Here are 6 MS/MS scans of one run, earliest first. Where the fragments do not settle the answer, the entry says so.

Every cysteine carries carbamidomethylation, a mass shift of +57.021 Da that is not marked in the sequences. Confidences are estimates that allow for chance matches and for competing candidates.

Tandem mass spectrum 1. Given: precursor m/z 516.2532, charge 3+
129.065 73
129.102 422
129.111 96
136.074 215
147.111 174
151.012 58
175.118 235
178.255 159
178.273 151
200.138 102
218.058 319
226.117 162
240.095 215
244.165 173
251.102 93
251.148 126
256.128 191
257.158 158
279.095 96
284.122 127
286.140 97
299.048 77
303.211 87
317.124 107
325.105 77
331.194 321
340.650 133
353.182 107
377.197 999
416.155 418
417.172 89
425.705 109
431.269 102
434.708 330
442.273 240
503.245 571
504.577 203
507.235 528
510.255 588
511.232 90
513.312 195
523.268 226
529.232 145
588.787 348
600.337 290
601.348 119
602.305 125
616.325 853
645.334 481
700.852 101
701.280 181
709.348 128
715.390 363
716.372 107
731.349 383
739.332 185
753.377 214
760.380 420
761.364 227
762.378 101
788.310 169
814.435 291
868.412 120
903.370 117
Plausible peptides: {"QKDQNTACSPLQR isolated at M+1": "80%"}
Fragment matches: y6 = 760.380 | y5 = 600.337 | y1 = 175.118 | y4 = 513.312 | b2 = 257.158 | y12++ = 709.348

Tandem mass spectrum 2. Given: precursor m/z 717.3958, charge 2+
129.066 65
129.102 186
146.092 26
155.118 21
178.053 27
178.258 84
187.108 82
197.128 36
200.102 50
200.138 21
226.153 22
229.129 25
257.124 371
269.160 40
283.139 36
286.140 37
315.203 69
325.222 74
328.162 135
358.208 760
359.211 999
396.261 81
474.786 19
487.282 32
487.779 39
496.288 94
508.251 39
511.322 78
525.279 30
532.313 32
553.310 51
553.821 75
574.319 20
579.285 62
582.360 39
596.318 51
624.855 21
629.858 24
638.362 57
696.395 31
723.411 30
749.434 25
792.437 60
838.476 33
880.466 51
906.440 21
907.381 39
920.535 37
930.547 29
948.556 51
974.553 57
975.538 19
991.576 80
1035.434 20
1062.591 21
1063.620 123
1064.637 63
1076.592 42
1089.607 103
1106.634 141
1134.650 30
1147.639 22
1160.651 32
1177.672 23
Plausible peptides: {"GAQAPK(carb)GAQAPVKAP": "90%"}
PTMs: carbamylation on K6
Molecular formula: C62H104N20O19
Theoretical neutral mass: 1432.7787 Da
Matched intensity: 31%
Bond coverage: 8 of 14
Fragment matches: b3 = 257.124 | y11 = 1106.634 | b4 = 328.162 | y11-NH3 = 1089.607 | y2 = 187.108 | y4-H2O = 396.261 | y5 = 511.322 | y11++ = 553.821 | internal-PVK = 325.222 | y3 = 315.203 | b2 = 129.066 | b6-NH3 = 579.285 | b6 = 596.318 | y6 = 582.360 | y9 = 838.476 | y12-NH3 = 1160.651 | internal-PK(carb)GAQ = 525.279 | a3 = 229.129 | y12 = 1177.672 | b10-NH3 = 906.440

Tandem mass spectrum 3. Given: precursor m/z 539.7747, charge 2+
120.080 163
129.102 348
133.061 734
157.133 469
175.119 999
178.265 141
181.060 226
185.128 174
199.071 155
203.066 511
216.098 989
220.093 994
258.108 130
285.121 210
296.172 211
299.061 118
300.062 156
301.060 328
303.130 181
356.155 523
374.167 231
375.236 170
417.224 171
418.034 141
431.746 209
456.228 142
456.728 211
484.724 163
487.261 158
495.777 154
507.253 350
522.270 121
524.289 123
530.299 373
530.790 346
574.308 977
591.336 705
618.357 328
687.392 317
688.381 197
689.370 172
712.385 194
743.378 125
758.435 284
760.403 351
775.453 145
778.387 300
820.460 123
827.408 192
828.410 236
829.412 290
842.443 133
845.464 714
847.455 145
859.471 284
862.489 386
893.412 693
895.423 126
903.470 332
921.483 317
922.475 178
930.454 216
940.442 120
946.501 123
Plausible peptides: {"FKVQGEAVSN": "90%"}
PTMs: none
Molecular formula: C47H75N13O16
Theoretical neutral mass: 1077.5455 Da
Matched intensity: 19%
Bond coverage: 5 of 9
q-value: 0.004
Source protein: Nascent polypeptide-associated complex subunit alpha (Naca, Q60817)
Fragment matches: y2 = 220.093 | y1 = 133.061 | y2-NH3 = 203.066 | b7 = 760.403 | b8 = 859.471 | b6 = 689.370 | b3 = 375.236 | imm F = 120.080 | b8-NH3 = 842.443 | b7-NH3 = 743.378 | b9 = 946.501

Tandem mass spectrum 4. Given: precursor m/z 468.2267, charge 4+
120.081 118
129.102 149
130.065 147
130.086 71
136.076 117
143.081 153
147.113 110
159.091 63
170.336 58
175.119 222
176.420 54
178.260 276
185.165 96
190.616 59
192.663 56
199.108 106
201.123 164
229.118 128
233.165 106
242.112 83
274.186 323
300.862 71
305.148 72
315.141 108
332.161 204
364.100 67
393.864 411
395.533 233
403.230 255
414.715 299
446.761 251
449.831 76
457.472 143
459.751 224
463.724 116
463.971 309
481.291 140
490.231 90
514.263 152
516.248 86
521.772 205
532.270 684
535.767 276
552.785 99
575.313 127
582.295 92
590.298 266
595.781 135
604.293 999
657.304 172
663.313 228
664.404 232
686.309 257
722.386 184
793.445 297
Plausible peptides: {"(carb)-DRLEEVREHMEEVR": "85%"}
PTMs: carbamylation on the N-terminus
Molecular formula: C75H124N26O28S
Theoretical neutral mass: 1868.8799 Da
Matched intensity: 47%
Bond coverage: 8 of 13
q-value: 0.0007
Source protein: Apolipoprotein E (Apoe, P08226)
Fragment matches: b9++ = 604.293 | y4 = 532.270 | y2 = 274.186 | precursor-NH3++++ = 463.971 | b8++ = 535.767 | b5 = 686.309 | y3 = 403.230 | y9+++ = 395.533 | y5 = 663.313 | y1 = 175.119 | y5++ = 332.161 | internal-EV-CO = 201.123 | y4-H2O = 514.263 | b9-NH3++ = 595.781 | internal-EV = 229.118 | precursor-H2O++++ = 463.724 | b2 = 315.141

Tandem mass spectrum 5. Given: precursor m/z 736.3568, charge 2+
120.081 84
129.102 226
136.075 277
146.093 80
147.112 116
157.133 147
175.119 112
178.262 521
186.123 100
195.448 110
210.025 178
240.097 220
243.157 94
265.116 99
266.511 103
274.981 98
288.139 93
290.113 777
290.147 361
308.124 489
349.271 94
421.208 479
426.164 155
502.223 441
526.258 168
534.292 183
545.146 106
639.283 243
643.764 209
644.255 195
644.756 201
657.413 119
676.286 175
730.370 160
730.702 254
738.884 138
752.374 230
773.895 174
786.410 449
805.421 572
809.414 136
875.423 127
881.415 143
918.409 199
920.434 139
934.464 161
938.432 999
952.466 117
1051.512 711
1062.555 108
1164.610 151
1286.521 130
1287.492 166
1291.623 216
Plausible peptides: {"(carb)-TYIIGELHPDDR": "90%"}
PTMs: carbamylation on the N-terminus
Molecular formula: C64H98N18O22
Theoretical neutral mass: 1470.7103 Da
Matched intensity: 47%
Bond coverage: 9 of 11
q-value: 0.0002
Source protein: Cytochrome b5 (Cyb5a, P56395)
Fragment matches: y8 = 938.432 | b2-H2O = 290.113 | y9 = 1051.512 | b2 = 308.124 | b3 = 421.208 | y4 = 502.223 | y2 = 290.147 | imm Y = 136.075 | y5 = 639.283 | y6 = 752.374 | b4 = 534.292 | y9++ = 526.258 | y10 = 1164.610 | y7 = 881.415 | y8-H2O = 920.434 | y1 = 175.119

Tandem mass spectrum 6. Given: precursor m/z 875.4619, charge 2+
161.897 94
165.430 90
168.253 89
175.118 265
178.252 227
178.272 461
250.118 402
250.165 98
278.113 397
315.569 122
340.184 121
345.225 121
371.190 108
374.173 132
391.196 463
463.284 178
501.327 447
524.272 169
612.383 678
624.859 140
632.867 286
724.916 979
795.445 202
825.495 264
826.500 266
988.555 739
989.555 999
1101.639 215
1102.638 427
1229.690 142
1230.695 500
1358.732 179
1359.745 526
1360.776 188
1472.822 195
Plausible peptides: {"NYLEQ(deam)IYNVPVAAVR": "95%"}
PTMs: deamidation on Q5
Molecular formula: C80H124N20O24
Theoretical neutral mass: 1748.9097 Da
Matched intensity: 47%
Bond coverage: 9 of 14
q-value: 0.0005
Source protein: Large ribosomal subunit protein uL23m (Mrpl23, O35972)
Fragment matches: y9 = 988.555 | y6 = 612.383 | y12 = 1359.745 | y11 = 1230.695 | b3 = 391.196 | a2 = 250.118 | b2 = 278.113 | y8 isotope = 826.500 | y1 = 175.118 | y8 = 825.495 | y10 = 1101.639 | y13 = 1472.822 | b3-NH3 = 374.173 | y3 = 345.225

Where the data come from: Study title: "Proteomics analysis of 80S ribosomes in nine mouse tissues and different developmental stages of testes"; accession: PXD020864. Source organism: Mus musculus. The digesting enzyme was trypsin. Fragmentation by HCD; spectra measured on Orbitrap Fusion Lumos.